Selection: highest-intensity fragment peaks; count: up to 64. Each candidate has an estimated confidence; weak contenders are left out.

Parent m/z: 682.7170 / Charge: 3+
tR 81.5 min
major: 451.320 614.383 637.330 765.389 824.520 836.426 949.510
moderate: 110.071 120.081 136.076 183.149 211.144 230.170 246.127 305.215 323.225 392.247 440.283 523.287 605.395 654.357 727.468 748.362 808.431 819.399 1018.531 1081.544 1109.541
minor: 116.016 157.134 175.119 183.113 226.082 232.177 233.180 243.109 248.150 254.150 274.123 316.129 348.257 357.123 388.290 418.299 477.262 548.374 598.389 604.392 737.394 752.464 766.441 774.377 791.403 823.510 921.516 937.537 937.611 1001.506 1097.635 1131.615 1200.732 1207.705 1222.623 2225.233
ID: (+304.21)-SMNQAIC(+57.02)IPLYK(+304.21)
Match confidence: 99%
Competing matches: nothing close
Chemical formula: C79[13C]14H154N18[15N]4O24S2
Matched intensity: 74%
Bonds covered: 11 of 11
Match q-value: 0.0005
Protein's organism: Rattus norvegicus
Neutral mass: 2045.129 Da
Stretches of unproven order: none
Marked peaks: 136.076 is immonium Y | 183.149 is internal-IP-CO | 211.144 is internal-IP | 243.109 is internal-NQ | 246.127 is internal-IC(+57.02)-CO | 274.123 is internal-IC(+57.02) | 305.215 is intact tag | 392.247 is b1 | 451.320 is y1 | 523.287 is b2 | 614.383 is y2 | 637.330 is b3 | 727.468 is y3 | 737.394 is a4 | 748.362 is b4-NH3 | 765.389 is b4 | 808.431 is a5 | 819.399 is b5-NH3 | 824.520 is y4 | 836.426 is b5 | 921.516 is a6 | 937.611 is y5 | 949.510 is b6 | 1081.544 is a7 | 1097.635 is y6 | 1109.541 is b7 | 1222.623 is b8

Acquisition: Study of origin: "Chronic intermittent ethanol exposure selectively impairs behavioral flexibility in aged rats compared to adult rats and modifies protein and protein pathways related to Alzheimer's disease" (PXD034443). Species sampled: Rattus norvegicus. Conditions of this sample: material: hippocampus; time: aged (70 weeks old at start); tmt mix: ethanol gavage and water gavage rats; fraction: 5. The peptides result from digestion with trypsin. Note that the instrument was Q Exactive HF.